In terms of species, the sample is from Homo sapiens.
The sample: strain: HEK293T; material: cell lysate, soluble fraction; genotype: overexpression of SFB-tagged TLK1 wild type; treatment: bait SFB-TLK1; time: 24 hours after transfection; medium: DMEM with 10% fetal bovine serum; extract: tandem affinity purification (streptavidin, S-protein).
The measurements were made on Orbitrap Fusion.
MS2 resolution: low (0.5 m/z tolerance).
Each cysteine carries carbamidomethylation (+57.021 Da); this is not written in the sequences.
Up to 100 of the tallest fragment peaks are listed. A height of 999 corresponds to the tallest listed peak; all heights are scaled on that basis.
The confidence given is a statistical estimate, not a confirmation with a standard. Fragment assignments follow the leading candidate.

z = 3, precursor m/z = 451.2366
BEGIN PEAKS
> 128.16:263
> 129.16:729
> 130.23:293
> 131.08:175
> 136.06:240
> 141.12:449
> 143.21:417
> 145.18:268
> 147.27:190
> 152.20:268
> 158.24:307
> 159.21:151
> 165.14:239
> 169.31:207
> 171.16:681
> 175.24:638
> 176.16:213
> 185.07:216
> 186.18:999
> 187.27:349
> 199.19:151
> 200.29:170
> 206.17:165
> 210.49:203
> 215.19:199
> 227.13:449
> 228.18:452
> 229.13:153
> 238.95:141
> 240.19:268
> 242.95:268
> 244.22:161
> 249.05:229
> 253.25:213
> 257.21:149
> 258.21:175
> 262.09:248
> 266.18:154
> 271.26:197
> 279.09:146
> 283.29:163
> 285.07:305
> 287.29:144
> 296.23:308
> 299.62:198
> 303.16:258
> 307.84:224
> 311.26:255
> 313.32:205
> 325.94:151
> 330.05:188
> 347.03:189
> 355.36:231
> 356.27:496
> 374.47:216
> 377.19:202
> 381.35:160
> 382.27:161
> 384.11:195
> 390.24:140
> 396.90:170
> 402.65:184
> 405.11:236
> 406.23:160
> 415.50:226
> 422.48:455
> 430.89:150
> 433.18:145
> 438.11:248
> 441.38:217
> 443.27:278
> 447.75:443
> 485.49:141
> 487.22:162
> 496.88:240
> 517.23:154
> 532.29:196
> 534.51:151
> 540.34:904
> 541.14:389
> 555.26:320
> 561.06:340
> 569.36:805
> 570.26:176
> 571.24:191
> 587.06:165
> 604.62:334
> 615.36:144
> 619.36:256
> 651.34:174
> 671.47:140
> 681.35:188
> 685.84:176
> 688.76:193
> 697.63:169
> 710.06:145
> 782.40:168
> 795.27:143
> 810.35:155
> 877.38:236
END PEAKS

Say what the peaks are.
158.24 a2 | 175.24 y1 | 186.18 b2 | 215.19 a3 | 356.27 b4 | 555.26 y9(2+)

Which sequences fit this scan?
QGGITM(+15.99)AARM(+15.99)KR
P(correct): 85%
Alternatives: none close